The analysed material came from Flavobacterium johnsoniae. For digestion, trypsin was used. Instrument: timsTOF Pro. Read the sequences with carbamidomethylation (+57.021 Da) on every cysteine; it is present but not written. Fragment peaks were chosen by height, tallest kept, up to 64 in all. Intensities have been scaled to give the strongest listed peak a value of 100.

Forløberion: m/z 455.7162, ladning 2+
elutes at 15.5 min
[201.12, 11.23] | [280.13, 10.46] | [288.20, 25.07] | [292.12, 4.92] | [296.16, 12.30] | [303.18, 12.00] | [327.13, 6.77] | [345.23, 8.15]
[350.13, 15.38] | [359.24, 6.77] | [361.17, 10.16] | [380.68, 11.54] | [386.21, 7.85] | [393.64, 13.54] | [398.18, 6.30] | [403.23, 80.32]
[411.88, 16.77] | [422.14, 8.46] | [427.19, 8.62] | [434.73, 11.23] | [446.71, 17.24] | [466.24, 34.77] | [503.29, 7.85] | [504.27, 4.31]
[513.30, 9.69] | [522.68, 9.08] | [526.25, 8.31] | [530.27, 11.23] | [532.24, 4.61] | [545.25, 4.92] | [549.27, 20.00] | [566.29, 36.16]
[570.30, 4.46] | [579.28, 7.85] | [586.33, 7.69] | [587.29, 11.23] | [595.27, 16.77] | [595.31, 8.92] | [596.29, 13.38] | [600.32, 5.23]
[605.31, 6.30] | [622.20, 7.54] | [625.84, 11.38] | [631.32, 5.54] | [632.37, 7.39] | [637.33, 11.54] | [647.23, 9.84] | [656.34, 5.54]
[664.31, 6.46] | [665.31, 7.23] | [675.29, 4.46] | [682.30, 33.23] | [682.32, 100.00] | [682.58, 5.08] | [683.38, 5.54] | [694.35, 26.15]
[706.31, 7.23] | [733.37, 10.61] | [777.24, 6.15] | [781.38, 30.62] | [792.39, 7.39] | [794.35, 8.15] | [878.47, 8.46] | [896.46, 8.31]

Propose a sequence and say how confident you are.
ESGAYDIR (99%)

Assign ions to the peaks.
288.20  y2
403.23  y3
566.29  y4
637.33  y5
694.35  y6
781.38  y7
386.21  y3-NH3
549.27  y4-NH3
327.13  b4-H2O
446.71  p-H2O^2+

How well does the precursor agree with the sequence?
The m/z calculates to 455.7169, so the error is -1.5 ppm.

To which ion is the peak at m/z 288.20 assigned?
The ion observed at m/z 288.20 is y2. It represents the last 2 residues (IR), charge 1+.

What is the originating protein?
TonB-linked outer membrane protein, SusC/RagA family (SAMN05444388_1266, A0A1M5W982), residues 390 to 397.

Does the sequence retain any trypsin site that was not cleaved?
Missed sites: 0.